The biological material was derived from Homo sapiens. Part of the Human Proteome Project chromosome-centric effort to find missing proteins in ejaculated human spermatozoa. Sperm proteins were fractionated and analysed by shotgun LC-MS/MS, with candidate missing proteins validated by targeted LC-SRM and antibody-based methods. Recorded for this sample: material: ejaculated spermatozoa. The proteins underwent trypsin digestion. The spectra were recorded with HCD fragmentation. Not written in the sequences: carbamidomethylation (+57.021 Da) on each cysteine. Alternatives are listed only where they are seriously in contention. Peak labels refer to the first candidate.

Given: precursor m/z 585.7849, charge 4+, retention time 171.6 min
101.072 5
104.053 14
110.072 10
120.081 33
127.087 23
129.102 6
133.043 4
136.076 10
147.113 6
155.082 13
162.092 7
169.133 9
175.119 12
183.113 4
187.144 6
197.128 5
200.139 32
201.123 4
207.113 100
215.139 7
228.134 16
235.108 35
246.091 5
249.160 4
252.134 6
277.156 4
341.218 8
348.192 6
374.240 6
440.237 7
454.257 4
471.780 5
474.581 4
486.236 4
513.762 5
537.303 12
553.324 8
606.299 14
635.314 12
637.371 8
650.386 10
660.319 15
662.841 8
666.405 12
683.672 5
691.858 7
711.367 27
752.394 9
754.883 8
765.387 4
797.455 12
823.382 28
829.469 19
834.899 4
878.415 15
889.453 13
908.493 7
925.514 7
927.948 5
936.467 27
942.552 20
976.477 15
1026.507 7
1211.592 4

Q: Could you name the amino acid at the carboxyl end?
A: Arginine (R).

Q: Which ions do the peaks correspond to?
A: 175.119 -> y1; 637.371 -> y5; 752.394 -> y6; 889.453 -> y7; 1026.507 -> y8; 513.762 -> y8++; 1211.592 -> y10; 606.299 -> y10++; 662.841 -> y11++; 711.367 -> y12++; 474.581 -> y12+++; 754.883 -> y13++; 834.899 -> y14++; 878.415 -> y15++; 927.948 -> y16++; 976.477 -> y17++; 683.672 -> y18+++; 235.108 -> b2; 486.236 -> b5; 207.113 -> a2; 127.087 -> internal-GP-CO; 155.082 -> internal-GP; 169.133 -> internal-PV-CO; 187.144 -> internal-TL-CO; 197.128 -> internal-PV; 215.139 -> internal-TL; 252.134 -> internal-GPP; 101.072 -> immonium Q; 110.072 -> immonium H; 120.081 -> immonium F; 133.043 -> immonium C(cam)

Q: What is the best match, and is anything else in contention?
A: SFGPPVSCSPLGQHHDTTLFR
Certainty: 99%

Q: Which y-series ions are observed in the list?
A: y1, y5, y6, y7, y8, y10, y11, y12, y13, y14, y15, y16, y17 and y18.

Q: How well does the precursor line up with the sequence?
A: That is an error of -0.5 ppm, since the calculated m/z is 585.7852.